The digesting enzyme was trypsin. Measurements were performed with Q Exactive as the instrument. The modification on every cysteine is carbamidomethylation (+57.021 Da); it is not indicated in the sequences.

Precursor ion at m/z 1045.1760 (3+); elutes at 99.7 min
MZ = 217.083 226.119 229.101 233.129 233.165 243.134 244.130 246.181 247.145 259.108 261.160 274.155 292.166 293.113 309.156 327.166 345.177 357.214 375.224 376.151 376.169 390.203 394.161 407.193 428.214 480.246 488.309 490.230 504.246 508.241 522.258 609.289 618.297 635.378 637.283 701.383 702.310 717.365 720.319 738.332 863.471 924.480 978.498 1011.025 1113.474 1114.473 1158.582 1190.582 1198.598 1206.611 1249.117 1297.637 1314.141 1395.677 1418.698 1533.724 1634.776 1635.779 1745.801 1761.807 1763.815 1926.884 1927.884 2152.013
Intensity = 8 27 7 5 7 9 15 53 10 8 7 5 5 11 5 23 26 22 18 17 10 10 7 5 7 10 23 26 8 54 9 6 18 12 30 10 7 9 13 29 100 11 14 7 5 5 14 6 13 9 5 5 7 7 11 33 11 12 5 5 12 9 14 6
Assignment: TDKYETPYDSFPVRLDLDDPMFLEVK
Probability: 99%
Next best: none
Modified residues: none | Precursor mass error: +1.9 ppm | Share of listed intensity explained: 72% | Bonds covered: 13 of 25 | Neutral mass: 3132.506 Da
Fragment annotation:
b2: 217.083
PM internal: 229.101
FL-CO internal: 233.165
LE internal: 243.134
DK internal: 244.130
y2: 246.181
FL internal: 261.160
KY internal: 292.166
YE internal: 293.113
b3-H2O: 327.166
b3: 345.177
y3-H2O: 357.214
y3: 375.224
PYD internal: 376.151
PMF internal: 376.169
FLE internal: 390.203
YET internal: 394.161
DKY internal: 407.193
a4: 480.246
y4: 488.309
b4-H2O: 490.230
b4: 508.241
KYET internal: 522.258
a5: 609.289
PMFLE internal: 618.297
y5: 635.378
b5: 637.283
PMFLEV internal: 717.365
b6-H2O: 720.319
b6: 738.332
y7: 863.471
y8: 978.498
y17++: 1011.025
b9: 1113.474
b9 M+1: 1114.473
y20++: 1198.598
y10: 1206.611
y21++: 1249.117